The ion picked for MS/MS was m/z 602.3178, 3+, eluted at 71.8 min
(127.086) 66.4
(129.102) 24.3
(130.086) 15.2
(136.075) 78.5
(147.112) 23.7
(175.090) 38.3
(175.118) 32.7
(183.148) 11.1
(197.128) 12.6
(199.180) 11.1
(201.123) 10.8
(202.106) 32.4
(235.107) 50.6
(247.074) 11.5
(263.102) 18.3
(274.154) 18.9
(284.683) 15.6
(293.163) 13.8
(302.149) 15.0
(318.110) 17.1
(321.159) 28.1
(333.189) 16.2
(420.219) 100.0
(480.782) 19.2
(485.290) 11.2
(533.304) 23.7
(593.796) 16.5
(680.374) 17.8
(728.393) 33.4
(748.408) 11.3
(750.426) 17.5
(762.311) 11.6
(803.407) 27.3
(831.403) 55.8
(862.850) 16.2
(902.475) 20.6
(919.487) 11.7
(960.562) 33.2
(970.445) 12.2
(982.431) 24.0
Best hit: YSNFVSFPLYLNGKR
Estimated confidence: 60%
Close rivals: something unlisted (confidence 40%)
Precursor neutral mass: 1803.932 Da
Annotation: Y immonium (136.08), y1 (175.12), y8++ (480.78), y6 (750.43), y8 (960.56)
Likely interfering peptide: AMDFYDPARHEEFDFISGTR (4+, m/z 601.77): b3 (318.11), y3 (333.19), y4 (420.22), y5 (533.30), y6 (680.37)

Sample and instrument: The biological source of the sample is Mus musculus. Experimental condition: strain: C57BL/6; material: jejunum enterocytes. Digestion protease: trypsin. Precursor fragmentation: HCD.